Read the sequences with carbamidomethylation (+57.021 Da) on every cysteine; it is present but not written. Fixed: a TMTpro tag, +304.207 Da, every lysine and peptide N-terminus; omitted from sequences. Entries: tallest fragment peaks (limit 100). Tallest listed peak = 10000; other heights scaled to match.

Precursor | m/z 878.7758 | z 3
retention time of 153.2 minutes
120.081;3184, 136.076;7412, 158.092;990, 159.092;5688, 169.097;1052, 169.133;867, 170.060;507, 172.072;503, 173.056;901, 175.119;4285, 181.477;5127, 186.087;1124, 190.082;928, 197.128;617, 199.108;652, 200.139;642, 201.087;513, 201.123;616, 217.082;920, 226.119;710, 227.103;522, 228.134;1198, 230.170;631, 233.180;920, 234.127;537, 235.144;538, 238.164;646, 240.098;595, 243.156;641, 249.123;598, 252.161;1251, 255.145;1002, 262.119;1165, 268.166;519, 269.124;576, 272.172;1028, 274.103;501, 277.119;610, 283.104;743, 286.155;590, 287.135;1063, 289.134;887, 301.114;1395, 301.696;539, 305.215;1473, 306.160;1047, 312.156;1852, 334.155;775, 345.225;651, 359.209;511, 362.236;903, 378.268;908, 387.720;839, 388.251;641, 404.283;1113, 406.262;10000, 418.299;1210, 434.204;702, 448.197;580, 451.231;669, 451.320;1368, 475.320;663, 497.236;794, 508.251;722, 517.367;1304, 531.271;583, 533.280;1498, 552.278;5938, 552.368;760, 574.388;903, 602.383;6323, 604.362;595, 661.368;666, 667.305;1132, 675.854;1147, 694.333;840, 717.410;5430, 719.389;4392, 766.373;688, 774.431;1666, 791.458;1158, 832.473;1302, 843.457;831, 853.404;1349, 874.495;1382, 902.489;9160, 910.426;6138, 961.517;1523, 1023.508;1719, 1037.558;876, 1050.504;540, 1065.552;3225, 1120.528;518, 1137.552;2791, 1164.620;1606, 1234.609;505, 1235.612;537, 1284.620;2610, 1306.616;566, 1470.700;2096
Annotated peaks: imm F at 120.081, imm Y at 136.076, y1-NH3 at 158.092, imm W at 159.092, int PV-CO at 169.133, int DG at 173.056, y1 at 175.119, int GQ at 186.087, int PV at 197.128, int NI-CO at 200.139, int DT at 217.082, y3²⁺ at 226.119, int NI at 228.134, int TF at 249.123, int FN at 262.119, int FE at 277.119, int VW at 286.155, y2-NH3 at 287.135, int DGQ at 301.114, cleaved tag at 305.215, int PVD at 312.156, y5²⁺ at 334.155, a1 at 378.268, b1 at 406.262, y3-NH3 at 434.204, int WFN at 448.197, y3 at 451.231, a2 at 475.320, int PVDGQ at 497.236, y4 at 552.278, a3 at 574.388, b3 at 602.383, y5 at 667.305, b4 at 717.410, y6 at 766.373, b5 at 774.431, y7 at 853.404, a6 at 874.495, b6 at 902.489, y8 at 910.426, y9 at 1023.508, a7 at 1037.558, b7 at 1065.552, y10-NH3 at 1120.528, y10 at 1137.552, b8 at 1164.620, y11 at 1284.620, y12 at 1470.700
Proposed peptide: TPVDGQYVWFNIGSVDTFER (confidence 99%)
PTMs: only the fixed ones | Calculated mass: 2633.3087 Da | Matched intensity: 68% | Bonds covered: 17 of 19 | Measured neutral mass: 2633.306 Da | Order not shown by the fragments: P2-V3, F18-E19

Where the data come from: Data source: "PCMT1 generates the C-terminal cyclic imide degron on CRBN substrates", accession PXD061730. The study's record names Homo sapiens and Mus musculus. Sample conditions: run type: fraction series; material: hippocampus; tmt channels: wild type and Crbn knockout mice (4 each); fraction: 14. Digestion enzyme: trypsin. The fragmentation method was HCD, and the measurements were made on Orbitrap Eclipse.